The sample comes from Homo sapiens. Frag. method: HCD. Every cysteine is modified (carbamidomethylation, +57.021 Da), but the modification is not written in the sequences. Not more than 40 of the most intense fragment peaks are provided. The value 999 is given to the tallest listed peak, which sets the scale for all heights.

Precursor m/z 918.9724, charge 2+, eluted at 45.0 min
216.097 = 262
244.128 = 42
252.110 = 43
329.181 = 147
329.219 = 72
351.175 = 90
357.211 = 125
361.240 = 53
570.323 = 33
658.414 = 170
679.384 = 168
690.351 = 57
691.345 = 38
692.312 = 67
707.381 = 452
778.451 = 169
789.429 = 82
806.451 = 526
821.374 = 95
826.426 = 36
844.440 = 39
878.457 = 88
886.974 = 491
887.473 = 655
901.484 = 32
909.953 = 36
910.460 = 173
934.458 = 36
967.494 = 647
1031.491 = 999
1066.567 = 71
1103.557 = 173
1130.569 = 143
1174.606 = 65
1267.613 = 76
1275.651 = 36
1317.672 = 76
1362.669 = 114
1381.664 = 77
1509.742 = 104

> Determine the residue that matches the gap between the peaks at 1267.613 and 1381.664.
The peaks are 114.051 apart, matching asparagine (N) with residue mass 114.043.

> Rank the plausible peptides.
VSGLVNHVPLEQM(ox)QNR 0.99

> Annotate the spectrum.
y8 (1031.491), precursor-CH4SO^2 M+1 (887.473), y8-CH4SO (967.494), b8 (806.451), precursor-CH4SO^2 (886.974), b7 (707.381), precursor-NH3^2 (910.460), a8 (778.451), a7 (679.384), y9 (1130.569), b4 (357.211), internal-VNH (351.175), b8-NH3 (789.429), y11 (1381.664), y10 (1267.613), a4 (329.219), y9-CH4SO (1066.567), y5 (692.312), b7-NH3 (690.351), internal-NH (252.110), b3 (244.128), precursor-H2O^2 (909.953), b6 (570.323)

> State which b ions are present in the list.
b3, b4, b6, b7 and b8.